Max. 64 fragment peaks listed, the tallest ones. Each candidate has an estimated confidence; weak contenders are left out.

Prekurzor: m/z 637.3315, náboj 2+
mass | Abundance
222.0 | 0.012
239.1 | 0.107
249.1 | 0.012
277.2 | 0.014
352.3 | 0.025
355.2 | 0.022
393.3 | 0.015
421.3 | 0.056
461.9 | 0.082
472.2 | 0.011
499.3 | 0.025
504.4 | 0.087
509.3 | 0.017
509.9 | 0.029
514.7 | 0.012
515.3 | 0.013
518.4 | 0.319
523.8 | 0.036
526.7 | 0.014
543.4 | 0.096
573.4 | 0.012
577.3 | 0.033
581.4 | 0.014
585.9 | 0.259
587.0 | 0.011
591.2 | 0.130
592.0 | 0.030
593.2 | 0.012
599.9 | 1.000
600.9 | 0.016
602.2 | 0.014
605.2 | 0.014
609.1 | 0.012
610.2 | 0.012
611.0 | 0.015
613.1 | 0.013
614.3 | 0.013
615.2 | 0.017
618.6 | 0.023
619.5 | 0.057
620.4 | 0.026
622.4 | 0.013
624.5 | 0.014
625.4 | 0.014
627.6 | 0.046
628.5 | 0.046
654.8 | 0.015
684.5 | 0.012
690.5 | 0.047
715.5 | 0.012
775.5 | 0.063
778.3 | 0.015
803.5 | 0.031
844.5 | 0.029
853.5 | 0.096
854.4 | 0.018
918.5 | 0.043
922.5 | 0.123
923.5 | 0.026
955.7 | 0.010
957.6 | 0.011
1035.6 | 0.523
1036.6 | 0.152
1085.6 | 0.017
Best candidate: LHGLPEQFLYG
Confidence: 0.99
Also possible: n/a
Calculated mass: 1272.6503 Da
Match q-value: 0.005
Measured neutral mass: 1272.648 Da
Cleavage: one end was not made by the enzyme
Assigned peaks:
y2	239.1
y3	352.3
y4	499.3
y7	853.5
b4	421.3
b5	518.4
b7	775.5
b8	922.5
b8^2+	461.9
b9	1035.6
b10^2+	599.9
a6	619.5
prec-18^2+	628.5
y7 13C	854.4
b8 13C	923.5
b9 13C	1036.6

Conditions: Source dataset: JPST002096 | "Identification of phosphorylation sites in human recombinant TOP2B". In terms of species, the sample is from Homo sapiens. The digesting enzyme was trypsin. Fragmentation mode: CID. Fragments were measured at unit resolution, so match them within 0.5 m/z.